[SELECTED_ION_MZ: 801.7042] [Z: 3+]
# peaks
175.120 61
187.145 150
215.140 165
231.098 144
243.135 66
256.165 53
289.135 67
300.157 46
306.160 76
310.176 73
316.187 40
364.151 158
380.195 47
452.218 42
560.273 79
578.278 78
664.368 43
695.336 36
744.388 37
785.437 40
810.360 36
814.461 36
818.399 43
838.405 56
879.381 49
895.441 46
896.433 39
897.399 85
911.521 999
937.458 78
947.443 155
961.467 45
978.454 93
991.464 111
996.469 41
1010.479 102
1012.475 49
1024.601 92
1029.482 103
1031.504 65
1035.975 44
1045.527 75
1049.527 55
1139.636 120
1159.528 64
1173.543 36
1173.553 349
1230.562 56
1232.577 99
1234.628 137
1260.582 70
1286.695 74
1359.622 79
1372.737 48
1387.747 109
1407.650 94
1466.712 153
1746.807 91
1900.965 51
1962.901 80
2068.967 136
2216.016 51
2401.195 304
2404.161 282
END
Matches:
#1 ELHSEVDSVFSYDGHFYMIK [confident, 99%]
Molecular formula: C110H155N25O34S; Explained intensity: 18%; Cleavages seen: 10 of 19
What each peak is: 215.140 [a2] | 243.135 [b2] | 380.195 [b3] | 578.278 [y9-H2O++] | 695.336 [b6] | 810.360 [b7] | 879.381 [b8-H2O] | 895.441 [y7] | 897.399 [b8] | 978.454 [b9-H2O] | 996.469 [b9] | 1010.479 [y8] | 1012.475 [y17++] | 1173.543 [y9] | 1230.562 [b11] | 1260.582 [y10] | 1407.650 [y11]

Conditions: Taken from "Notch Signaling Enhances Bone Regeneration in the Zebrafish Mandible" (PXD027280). organism=Danio rerio. Recorded for this sample: material: regenerating mandible tissue. For digestion, trypsin was used. Instrument | Q Exactive HF. These are deconvoluted peaks, so an ion of higher charge, the precursor included, can appear at its 1+ m/z.